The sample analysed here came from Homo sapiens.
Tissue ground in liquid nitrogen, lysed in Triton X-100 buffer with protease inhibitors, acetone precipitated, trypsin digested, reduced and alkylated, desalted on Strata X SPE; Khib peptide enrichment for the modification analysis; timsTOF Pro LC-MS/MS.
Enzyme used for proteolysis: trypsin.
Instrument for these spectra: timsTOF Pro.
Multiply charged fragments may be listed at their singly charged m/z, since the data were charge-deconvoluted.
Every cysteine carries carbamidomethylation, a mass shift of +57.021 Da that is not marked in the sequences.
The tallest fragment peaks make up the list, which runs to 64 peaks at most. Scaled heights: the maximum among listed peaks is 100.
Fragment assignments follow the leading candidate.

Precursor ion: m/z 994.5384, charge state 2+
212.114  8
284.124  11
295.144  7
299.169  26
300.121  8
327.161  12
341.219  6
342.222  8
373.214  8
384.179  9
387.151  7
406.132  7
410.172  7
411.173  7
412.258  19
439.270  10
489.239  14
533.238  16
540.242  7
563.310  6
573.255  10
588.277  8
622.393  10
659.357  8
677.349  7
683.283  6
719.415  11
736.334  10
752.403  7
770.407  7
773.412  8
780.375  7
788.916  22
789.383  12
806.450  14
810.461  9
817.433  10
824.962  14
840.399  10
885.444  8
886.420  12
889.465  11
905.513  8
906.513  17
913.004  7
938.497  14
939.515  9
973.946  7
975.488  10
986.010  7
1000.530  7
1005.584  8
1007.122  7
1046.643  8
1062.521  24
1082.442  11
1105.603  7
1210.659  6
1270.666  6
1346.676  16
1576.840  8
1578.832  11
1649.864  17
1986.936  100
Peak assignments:
y7+	719.415
y8+ +S	806.450
y9+ +V	905.513
y16+	1576.840
y16++	788.916
b3+ +INL	341.219
b4+ +A	412.258
b9+	885.444
Ranked matches:
1. INLAPDSSSVVVSGLMVATK, 0.90
Mass error: -1.9 ppm
Matched intensity: 13%
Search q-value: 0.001
Protein match: Fibronectin (FN1, P02751)
Position in protein: 1859-1878
Organism: Homo sapiens
Measured neutral mass: 1987.062 Da